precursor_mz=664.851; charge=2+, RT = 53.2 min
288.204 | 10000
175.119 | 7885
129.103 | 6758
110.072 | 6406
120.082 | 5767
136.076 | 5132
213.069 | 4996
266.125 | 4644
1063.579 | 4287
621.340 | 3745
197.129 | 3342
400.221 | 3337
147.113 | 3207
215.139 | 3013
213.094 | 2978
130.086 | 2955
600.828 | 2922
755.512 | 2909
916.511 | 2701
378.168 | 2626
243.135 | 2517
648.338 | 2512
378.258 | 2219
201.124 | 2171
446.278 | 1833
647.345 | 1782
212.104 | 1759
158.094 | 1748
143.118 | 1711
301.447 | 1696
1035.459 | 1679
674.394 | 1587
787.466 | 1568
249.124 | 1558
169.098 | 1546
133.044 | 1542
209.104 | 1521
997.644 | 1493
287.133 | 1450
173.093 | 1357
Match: AGHFELIDISAR, probability 99%
Theoretical neutral mass: 1327.6884 Da | Share of listed intensity explained: 33% | Bond coverage: 7 of 11 | Measured neutral mass: 1327.687 Da | Stretches of unproven order: A1-G2, I7-D8, I9-A11
Fragment matches: 175.119 is y1, 446.278 is y4, 674.394 is y6, 787.466 is y7, 916.511 is y8, 1063.579 is y9, 600.828 is y10(2+), 266.125 is b3, 158.094 is y1-NH3, 110.072 is Imm-H, 120.082 is Imm-F

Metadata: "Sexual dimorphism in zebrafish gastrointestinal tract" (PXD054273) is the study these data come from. Species: Danio rerio. Experimental condition: material: gastrointestinal tract. Protein cleavage by trypsin. Mass spectrometer Q Exactive HF, fragmentation HCD.